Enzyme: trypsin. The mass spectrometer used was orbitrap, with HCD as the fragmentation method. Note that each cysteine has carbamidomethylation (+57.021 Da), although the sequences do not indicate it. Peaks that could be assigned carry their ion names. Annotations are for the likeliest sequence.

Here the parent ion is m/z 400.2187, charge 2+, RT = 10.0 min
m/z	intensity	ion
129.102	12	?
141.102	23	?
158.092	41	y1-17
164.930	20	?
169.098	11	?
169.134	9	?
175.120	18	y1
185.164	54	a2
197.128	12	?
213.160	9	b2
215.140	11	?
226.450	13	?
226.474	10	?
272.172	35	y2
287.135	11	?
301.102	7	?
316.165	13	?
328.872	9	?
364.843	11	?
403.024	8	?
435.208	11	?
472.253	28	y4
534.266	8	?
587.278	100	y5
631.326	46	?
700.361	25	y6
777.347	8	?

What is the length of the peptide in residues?
Number of residues: 7.

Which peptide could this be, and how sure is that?
VLDAEPR
Probability: 99%

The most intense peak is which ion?
mz=587.278; ion=y5; description=the last 5 residues (DAEPR), charge 1+

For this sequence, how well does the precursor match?
Error in ppm: -0.9 (calculated m/z 400.2191).